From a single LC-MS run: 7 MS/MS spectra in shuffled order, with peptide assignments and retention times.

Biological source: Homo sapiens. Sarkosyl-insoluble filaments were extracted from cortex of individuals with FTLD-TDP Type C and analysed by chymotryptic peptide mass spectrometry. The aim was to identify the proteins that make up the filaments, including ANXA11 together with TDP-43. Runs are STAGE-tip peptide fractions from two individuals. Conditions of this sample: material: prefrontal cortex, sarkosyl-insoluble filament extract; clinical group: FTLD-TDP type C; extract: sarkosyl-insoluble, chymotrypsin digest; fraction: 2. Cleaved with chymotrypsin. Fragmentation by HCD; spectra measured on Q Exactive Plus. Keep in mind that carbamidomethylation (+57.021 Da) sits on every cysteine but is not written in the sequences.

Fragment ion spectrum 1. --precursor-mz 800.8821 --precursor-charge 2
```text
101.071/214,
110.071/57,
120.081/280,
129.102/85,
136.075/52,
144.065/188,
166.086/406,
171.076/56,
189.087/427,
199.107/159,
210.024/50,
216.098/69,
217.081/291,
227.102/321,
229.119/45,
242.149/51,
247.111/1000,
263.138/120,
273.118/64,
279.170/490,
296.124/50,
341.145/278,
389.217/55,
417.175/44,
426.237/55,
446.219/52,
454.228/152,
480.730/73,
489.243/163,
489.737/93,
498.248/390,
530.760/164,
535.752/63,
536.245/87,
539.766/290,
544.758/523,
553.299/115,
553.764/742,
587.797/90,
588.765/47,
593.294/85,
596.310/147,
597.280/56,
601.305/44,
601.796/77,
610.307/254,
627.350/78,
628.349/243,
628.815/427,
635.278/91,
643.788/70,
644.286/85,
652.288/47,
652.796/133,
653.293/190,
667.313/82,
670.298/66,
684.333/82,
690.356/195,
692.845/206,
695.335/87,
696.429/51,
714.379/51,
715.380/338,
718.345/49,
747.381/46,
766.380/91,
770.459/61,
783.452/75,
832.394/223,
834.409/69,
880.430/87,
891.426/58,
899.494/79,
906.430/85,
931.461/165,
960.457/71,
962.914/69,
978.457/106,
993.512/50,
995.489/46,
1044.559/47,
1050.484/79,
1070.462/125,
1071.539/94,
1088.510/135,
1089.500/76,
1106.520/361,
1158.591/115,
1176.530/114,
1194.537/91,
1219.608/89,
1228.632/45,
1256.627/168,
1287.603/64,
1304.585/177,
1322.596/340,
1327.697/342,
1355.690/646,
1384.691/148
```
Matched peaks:
| m/z | ion |
|---|---|
| 101.07 | Imm-Q |
| 110.07 | Imm-H |
| 120.08 | Imm-F |
| 166.09 | y1 |
| 189.09 | a2 |
| 217.08 | b2 |
| 273.12 | internal-GSQ |
| 279.17 | y2 |
| 296.12 | b3-H2O |
| 341.15 | internal-PEN |
| 389.22 | y3-H2O |
| 454.23 | internal-PENI |
| 553.30 | internal-PENIV |
| 588.77 | b12-H2O^2 |
| 652.29 | b6-H2O |
| 652.80 | b13-H2O^2 |
| 653.29 | b13-NH3^2 |
| 670.30 | b6 |
| 684.33 | y13-NH3^2 |
| 690.36 | internal-PENIVH |
| 692.85 | y13^2 |
| 695.34 | y7 |
| 718.35 | b14^2 |
| 832.39 | y8 |
| 906.43 | b8 |
| 931.46 | y9 |
| 1050.48 | b10 |
| 1089.50 | b11-H2O |
| 1158.59 | y11 |
| 1176.53 | b12-H2O |
| 1194.54 | b12 |
| 1304.59 | b13-H2O |
| 1322.60 | b13 |
| 1384.69 | y13 |
Candidate peptides: {"DTPENIVHGSGSQLF": "99%"}
RT: 84.6 min

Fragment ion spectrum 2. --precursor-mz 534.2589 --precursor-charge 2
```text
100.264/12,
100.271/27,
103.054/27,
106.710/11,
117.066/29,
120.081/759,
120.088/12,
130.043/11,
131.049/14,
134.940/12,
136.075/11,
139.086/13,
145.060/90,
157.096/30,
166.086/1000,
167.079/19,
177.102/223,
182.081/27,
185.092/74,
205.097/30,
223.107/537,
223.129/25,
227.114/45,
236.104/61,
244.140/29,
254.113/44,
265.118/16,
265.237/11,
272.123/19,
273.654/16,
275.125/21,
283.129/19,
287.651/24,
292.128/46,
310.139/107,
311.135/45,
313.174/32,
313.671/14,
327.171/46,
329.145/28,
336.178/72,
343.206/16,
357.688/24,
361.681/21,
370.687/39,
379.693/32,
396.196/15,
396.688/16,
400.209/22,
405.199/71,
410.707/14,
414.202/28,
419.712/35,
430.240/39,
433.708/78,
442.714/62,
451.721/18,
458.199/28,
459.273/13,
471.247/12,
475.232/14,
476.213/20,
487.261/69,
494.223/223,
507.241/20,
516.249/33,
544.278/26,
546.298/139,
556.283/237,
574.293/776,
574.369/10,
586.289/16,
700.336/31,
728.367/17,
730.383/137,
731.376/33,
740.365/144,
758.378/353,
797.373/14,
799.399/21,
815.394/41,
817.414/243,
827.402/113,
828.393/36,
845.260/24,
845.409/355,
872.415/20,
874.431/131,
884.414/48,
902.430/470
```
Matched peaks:
| m/z | ion |
|---|---|
| 117.07 | internal-SG-CO |
| 120.08 | Imm-F |
| 145.06 | internal-SG |
| 157.10 | internal-SP-CO |
| 166.09 | y1 |
| 185.09 | internal-SP |
| 205.10 | y2-H2O |
| 223.11 | y2 |
| 227.11 | b2-NH3 |
| 244.14 | b2 |
| 254.11 | internal-SPS-H2O |
| 272.12 | internal-SPS |
| 287.65 | b6^2 |
| 292.13 | y3-H2O |
| 310.14 | y3 |
| 327.17 | b7-H2O^2 |
| 329.15 | internal-SGSP |
| 336.18 | b7^2 |
| 343.21 | b3 |
| 370.69 | b8-H2O^2 |
| 379.69 | b8^2 |
| 414.20 | b9-H2O^2 |
| 430.24 | b4 |
| 442.71 | b10-H2O^2 |
| 451.72 | b10^2 |
| 476.21 | y5-H2O |
| 487.26 | b5 |
| 494.22 | y5 |
| 546.30 | a6 |
| 556.28 | b6-H2O |
| 574.29 | b6 |
| 730.38 | a8 |
| 740.37 | b8-H2O |
| 758.38 | b8 |
| 817.41 | a9 |
| 827.40 | b9-H2O |
| 845.41 | b9 |
| 874.43 | a10 |
| 884.41 | b10-H2O |
| 902.43 | b10 |
Candidate peptides: {"SRVSGSPSSGF": "99%"}
RT: 26.6 min

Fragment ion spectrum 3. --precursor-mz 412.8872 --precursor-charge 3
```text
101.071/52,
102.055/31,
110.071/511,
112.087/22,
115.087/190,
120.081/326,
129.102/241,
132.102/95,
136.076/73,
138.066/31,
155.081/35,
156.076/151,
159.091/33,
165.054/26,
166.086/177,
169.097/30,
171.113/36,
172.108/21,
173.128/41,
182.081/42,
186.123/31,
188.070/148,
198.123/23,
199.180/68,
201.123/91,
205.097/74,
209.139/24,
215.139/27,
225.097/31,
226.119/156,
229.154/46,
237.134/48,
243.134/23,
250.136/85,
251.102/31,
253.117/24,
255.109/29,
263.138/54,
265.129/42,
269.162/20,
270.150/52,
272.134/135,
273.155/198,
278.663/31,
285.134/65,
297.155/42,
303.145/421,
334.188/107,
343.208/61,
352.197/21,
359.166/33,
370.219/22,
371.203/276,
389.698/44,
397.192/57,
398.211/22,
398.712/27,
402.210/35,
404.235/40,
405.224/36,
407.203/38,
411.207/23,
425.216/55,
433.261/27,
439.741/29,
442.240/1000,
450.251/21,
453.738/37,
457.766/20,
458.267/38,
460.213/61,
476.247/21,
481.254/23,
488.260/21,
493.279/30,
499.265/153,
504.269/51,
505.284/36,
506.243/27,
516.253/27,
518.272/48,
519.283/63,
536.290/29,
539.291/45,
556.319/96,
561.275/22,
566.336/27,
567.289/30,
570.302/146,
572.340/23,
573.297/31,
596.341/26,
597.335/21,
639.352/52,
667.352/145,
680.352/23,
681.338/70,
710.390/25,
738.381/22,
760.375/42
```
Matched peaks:
| m/z | ion |
|---|---|
| 101.07 | Imm-Q |
| 110.07 | Imm-H |
| 112.09 | Imm-R-NH3 |
| 120.08 | Imm-F |
| 166.09 | y1 |
| 169.10 | internal-AP |
| 171.11 | internal-VA |
| 198.12 | internal-PQ-CO |
| 209.14 | internal-VH-CO |
| 226.12 | internal-PQ |
| 237.13 | internal-VH |
| 250.14 | y4^2 |
| 255.11 | b2-NH3 |
| 270.15 | b5^2 |
| 272.13 | b2 |
| 285.13 | y2-H2O |
| 297.16 | internal-APQ |
| 303.15 | y2 |
| 334.19 | internal-PVH |
| 343.21 | a3 |
| 371.20 | b3 |
| 389.70 | y7-NH3^2 |
| 398.21 | y7^2 |
| 402.21 | y3 |
| 405.22 | internal-APVH |
| 425.22 | b4-NH3 |
| 442.24 | b4 |
| 481.25 | y4-H2O |
| 493.28 | internal-PQAPV |
| 499.27 | y4 |
| 536.29 | b10^2 |
| 539.29 | b5 |
| 570.30 | y5 |
| 639.35 | a6 |
| 667.35 | b6 |
| 681.34 | y6-NH3 |
| 710.39 | a7 |
| 738.38 | b7 |
Candidate peptides: {"RDVAPQAPVHF": "99%"}
RT: 55.3 min

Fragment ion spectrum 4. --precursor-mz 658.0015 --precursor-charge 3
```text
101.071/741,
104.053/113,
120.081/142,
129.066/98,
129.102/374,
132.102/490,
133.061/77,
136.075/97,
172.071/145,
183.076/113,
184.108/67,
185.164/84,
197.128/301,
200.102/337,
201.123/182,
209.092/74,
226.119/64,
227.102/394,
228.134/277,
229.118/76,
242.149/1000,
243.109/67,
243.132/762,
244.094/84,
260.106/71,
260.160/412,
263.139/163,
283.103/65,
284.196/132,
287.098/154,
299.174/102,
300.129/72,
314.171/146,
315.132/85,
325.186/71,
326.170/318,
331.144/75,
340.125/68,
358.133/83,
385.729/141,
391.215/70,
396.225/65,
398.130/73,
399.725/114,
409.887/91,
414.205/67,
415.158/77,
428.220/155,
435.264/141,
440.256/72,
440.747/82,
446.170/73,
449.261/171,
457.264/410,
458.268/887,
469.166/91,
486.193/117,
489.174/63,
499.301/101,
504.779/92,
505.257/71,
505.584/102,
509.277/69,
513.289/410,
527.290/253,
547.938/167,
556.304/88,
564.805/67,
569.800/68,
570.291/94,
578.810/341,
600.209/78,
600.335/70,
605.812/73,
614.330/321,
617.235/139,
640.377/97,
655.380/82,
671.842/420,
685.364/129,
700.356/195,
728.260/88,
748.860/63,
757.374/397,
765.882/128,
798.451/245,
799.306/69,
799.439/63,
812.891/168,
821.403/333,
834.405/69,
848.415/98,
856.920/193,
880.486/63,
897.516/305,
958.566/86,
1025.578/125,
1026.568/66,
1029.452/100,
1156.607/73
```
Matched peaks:
| m/z | ion |
|---|---|
| 101.07 | Imm-Q |
| 104.05 | Imm-M |
| 132.10 | y1 |
| 226.12 | b2-NH3 |
| 242.15 | y2-H2O |
| 243.13 | y2-NH3 |
| 244.09 | internal-ADG |
| 260.16 | y2 |
| 284.20 | internal-ALV |
| 287.10 | internal-DGN |
| 299.17 | internal-NAL |
| 300.13 | internal-GNQ |
| 314.17 | y3-NH3 |
| 315.13 | internal-ENA |
| 331.14 | internal-QMA |
| 358.13 | internal-ADGN |
| 391.22 | b7-NH3^2 |
| 399.73 | b7^2 |
| 415.16 | internal-DGNQ |
| 440.26 | b8-H2O^2 |
| 440.75 | b8-NH3^2 |
| 446.17 | internal-QMAD |
| 449.26 | b8^2 |
| 504.78 | b9-NH3^2 |
| 513.29 | b9^2 |
| 569.80 | b10-H2O^2 |
| 570.29 | b10-NH3^2 |
| 578.81 | b10^2 |
| 605.81 | b11-NH3^2 |
| 614.33 | b5 |
| 671.84 | b12^2 |
| 685.36 | b6 |
| 700.36 | b13^2 |
| 748.86 | b14-NH3^2 |
| 757.37 | b14^2 |
| 798.45 | b7 |
| 812.89 | b15-NH3^2 |
| 821.40 | b15^2 |
| 848.42 | b16-NH3^2 |
| 856.92 | b16^2 |
| 880.49 | b8-NH3 |
| 897.52 | b8 |
| 1025.58 | b9 |
| 1156.61 | b10 |
Candidate peptides: {"NKKENALVQMADGNQAQL": "99%"}
RT: 66.5 min

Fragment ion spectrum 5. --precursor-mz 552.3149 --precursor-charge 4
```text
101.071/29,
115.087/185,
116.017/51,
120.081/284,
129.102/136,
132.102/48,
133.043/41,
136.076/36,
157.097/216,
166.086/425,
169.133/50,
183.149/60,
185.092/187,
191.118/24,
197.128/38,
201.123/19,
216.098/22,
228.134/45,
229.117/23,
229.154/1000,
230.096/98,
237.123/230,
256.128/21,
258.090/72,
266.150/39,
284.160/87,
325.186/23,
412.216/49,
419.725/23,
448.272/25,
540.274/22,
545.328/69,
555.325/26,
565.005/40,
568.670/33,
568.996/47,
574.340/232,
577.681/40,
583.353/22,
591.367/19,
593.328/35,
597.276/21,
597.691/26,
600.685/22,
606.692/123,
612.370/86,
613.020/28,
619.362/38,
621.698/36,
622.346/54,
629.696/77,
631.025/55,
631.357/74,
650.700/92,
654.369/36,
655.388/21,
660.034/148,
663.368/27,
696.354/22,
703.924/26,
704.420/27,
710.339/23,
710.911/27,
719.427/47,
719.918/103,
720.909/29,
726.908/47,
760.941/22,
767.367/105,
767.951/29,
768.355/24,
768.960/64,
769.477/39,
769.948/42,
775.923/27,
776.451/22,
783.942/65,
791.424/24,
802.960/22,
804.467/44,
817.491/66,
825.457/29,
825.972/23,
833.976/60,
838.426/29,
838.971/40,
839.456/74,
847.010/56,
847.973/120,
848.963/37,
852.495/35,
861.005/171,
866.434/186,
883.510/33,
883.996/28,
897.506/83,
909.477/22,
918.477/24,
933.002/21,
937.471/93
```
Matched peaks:
| m/z | ion |
|---|---|
| 101.07 | Imm-Q |
| 132.10 | y1 |
| 133.04 | Imm-C(cam) |
| 157.10 | a2 |
| 185.09 | b2 |
| 229.15 | y2 |
| 266.15 | b3-H2O |
| 284.16 | b3 |
| 325.19 | internal-PVQ |
| 412.22 | b4 |
| 540.27 | b5 |
| 574.34 | b16^3 |
| 606.69 | b17^3 |
| 660.03 | b18^3 |
| 767.37 | y7-H2O |
| 804.47 | b15^2 |
| 833.98 | y15^2 |
| 852.50 | b16-NH3^2 |
| 861.01 | b16^2 |
Candidate peptides: {"SPVQQGVIIKRKSGEIPCPL": "99%"}
RT: 65.6 min

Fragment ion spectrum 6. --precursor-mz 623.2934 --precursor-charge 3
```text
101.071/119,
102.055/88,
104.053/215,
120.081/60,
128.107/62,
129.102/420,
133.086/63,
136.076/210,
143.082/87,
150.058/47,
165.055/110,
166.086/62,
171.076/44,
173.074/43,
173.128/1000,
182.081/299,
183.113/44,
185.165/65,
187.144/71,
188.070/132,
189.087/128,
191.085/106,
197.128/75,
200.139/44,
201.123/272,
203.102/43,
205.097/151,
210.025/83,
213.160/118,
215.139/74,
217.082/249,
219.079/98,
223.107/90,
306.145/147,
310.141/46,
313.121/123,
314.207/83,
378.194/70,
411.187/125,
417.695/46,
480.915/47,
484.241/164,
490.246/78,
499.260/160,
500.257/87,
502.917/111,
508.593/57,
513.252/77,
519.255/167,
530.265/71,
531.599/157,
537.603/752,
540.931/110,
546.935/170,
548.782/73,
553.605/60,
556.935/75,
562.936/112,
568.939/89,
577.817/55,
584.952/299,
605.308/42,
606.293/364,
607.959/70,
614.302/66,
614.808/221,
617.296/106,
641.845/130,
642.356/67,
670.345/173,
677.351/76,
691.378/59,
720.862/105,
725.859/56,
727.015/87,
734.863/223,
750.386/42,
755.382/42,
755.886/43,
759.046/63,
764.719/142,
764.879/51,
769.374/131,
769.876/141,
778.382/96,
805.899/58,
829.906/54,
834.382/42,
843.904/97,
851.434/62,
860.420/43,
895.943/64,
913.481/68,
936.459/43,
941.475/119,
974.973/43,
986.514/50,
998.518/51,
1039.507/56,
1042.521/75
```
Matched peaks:
| m/z | ion |
|---|---|
| 102.06 | Imm-E |
| 104.05 | Imm-M |
| 136.08 | Imm-Y |
| 182.08 | y1 |
| 217.08 | a2 |
| 313.12 | y2 |
| 378.19 | b6^2 |
| 500.26 | b8^2 |
| 548.78 | b9^2 |
| 584.95 | y14^3 |
| 606.29 | b10^2 |
| 617.30 | precursor-H2O^3 |
| 670.35 | b11^2 |
| 725.86 | b12-H2O^2 |
| 734.86 | b12^2 |
| 755.38 | b6 |
| 769.37 | b13-H2O^2 |
| 769.88 | b13-NH3^2 |
| 778.38 | b13^2 |
| 843.90 | b14^2 |
| 851.43 | b7-NH3 |
Candidate peptides: {"DERTPRLMPDKESMY": "99%"}
RT: 55.7 min

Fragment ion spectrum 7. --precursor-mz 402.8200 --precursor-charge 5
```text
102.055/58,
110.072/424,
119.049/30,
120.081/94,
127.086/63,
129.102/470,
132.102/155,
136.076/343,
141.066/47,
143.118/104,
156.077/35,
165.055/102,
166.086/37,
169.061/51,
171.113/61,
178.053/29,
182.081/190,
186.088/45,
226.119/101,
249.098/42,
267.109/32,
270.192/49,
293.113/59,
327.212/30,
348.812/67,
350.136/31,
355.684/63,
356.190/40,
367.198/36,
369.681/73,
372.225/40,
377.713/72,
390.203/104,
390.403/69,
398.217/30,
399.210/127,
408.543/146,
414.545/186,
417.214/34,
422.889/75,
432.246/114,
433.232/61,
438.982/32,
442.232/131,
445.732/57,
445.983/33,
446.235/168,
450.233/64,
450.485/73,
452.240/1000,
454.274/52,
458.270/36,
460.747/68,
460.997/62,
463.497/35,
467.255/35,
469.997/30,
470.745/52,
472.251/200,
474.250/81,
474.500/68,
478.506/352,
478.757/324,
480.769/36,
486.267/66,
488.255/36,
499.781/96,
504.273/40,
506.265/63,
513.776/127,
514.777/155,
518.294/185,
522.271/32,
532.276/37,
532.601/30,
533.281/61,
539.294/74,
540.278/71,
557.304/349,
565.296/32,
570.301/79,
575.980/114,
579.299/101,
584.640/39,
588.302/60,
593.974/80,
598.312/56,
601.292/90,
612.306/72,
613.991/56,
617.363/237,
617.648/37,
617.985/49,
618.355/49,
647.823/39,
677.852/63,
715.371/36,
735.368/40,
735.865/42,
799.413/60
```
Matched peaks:
| m/z | ion |
|---|---|
| 102.06 | Imm-E |
| 110.07 | Imm-H |
| 132.10 | y1 |
| 143.12 | a2 |
| 171.11 | b2 |
| 372.23 | internal-KKD |
| 377.71 | y6^2 |
| 414.55 | y10^3 |
| 433.23 | y7-H2O^2 |
| 442.23 | y7^2 |
| 452.24 | y11^3 |
| 454.27 | b8-H2O^2 |
| 472.25 | internal-DLRS |
| 486.27 | internal-NKKD |
| 518.29 | y4 |
| 533.28 | y13^3 |
| 575.98 | y14^3 |
| 612.31 | y10-H2O^2 |
| 613.99 | y15^3 |
| 617.36 | y5 |
| 677.85 | y11^2 |
| 735.37 | y12^2 |
| 735.87 | y12^2 13C |
| 799.41 | y13^2 |
Candidate peptides: {"VANKKDLRSDEHVRTEL": "99%"}
RT: 24.5 min